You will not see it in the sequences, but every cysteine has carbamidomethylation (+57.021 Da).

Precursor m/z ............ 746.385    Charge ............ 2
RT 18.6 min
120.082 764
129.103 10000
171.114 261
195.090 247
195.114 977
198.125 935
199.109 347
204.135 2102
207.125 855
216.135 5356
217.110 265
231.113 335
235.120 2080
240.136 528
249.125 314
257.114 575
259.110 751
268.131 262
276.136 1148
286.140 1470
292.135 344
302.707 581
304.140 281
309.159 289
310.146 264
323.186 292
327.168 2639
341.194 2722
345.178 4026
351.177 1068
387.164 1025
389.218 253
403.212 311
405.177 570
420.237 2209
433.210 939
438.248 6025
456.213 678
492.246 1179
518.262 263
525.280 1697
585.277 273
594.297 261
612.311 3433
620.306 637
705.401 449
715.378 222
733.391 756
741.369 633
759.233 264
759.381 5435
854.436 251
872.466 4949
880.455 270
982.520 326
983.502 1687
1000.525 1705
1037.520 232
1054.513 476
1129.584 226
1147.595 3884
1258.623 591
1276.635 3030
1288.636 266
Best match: SKEFQLFSSPHGK, 0.99
Explained intensity: 85%
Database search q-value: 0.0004
Species: Homo sapiens
Residues whose order the peaks leave open: S1-K2, G12-K13
Annotated peaks:
120.082 764 (imm F)
129.103 10000 (y1-H2O)
171.114 261 (none)
195.090 247 (internal HG)
195.114 977 (none)
198.125 935 (b2-H2O)
199.109 347 (b2-NH3)
204.135 2102 (y2)
207.125 855 (internal PH-CO)
216.135 5356 (b2)
217.110 265 (none)
231.113 335 (none)
235.120 2080 (internal PH)
240.136 528 (none)
249.125 314 (none)
257.114 575 (none)
259.110 751 (none)
268.131 262 (none)
276.136 1148 (internal FQ)
286.140 1470 (none)
292.135 344 (none)
302.707 581 (none)
304.140 281 (none)
309.159 289 (none)
310.146 264 (none)
323.186 292 (y3-H2O)
327.168 2639 (b3-H2O)
341.194 2722 (y3)
345.178 4026 (b3)
351.177 1068 (none)
387.164 1025 (none)
389.218 253 (internal FQL)
403.212 311 (none)
405.177 570 (internal EFQ)
420.237 2209 (y4-H2O)
433.210 939 (none)
438.248 6025 (y4)
456.213 678 (none)
492.246 1179 (b4)
518.262 263 (internal EFQL)
525.280 1697 (y5)
585.277 273 (none)
594.297 261 (y6-H2O)
612.311 3433 (y6)
620.306 637 (b5)
705.401 449 (none)
715.378 222 (b6-H2O)
733.391 756 (b6)
741.369 633 (y7-H2O)
759.233 264 (none)
759.381 5435 (y7)
854.436 251 (none)
872.466 4949 (y8)
880.455 270 (b7)
982.520 326 (y9-H2O)
983.502 1687 (y9-NH3)
1000.525 1705 (y9)
1037.520 232 (none)
1054.513 476 (none)
1129.584 226 (y10-H2O)
1147.595 3884 (y10)
1258.623 591 (y11-H2O)
1276.635 3030 (y11)
1288.636 266 (b11)

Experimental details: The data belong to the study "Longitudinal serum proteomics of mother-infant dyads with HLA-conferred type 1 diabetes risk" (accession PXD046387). The sample analysed here came from Homo sapiens. Serum proteomes were profiled longitudinally in mother-infant dyads with HLA-conferred type 1 diabetes susceptibility, where infants were weaned to extensively hydrolyzed or regular infant formula. Maternal samples were taken in pregnancy, at delivery and postpartum, and infant samples from cord blood onward, to study feeding effects, dyad correlations and perinatal and age-related changes. Experimental condition: material: serum; clinical group: HLA-conferred type 1 diabetes risk. Digestion protease: trypsin. The measurements used Q Exactive HF as the mass spectrometer and HCD for fragmentation.